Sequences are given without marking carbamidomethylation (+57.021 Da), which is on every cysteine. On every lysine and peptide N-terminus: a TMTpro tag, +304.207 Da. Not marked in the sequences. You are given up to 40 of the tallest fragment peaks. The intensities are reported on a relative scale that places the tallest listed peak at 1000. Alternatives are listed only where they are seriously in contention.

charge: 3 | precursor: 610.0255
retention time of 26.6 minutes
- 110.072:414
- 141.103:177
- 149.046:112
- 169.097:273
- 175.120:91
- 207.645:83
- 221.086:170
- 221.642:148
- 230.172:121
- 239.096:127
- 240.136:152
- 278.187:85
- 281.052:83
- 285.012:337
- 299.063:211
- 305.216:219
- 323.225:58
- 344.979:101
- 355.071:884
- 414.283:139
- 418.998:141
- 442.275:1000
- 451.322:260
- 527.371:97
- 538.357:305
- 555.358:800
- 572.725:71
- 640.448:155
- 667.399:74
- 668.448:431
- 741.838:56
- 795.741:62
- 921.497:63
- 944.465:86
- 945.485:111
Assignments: 451.322 y1 +K, 442.275 b1 +H, 221.642 b1++, 555.358 b2 +L, 278.187 b2++, 668.448 b3 +L, 414.283 a1, 527.371 a2, 640.448 a3, 141.103 internal PA-CO, 169.097 internal PA, 110.072 imm H, 305.216 whole tag
Proposed sequence: HLLETHSSPAK, probability 0.85
Intensity explained: 55% | Bond coverage: 4 of 10 | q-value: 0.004 | Protein: Aftiphilin (Aftph, Q80WT5) | Species: Mus musculus | Stretches of unproven order: E4-A10

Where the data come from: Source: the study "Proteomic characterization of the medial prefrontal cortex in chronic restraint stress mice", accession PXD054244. The sample was prepared from Mus musculus. Recorded for this sample: material: medial prefrontal cortex. For digestion, trypsin was used. MS/MS acquired on Orbitrap Fusion Lumos.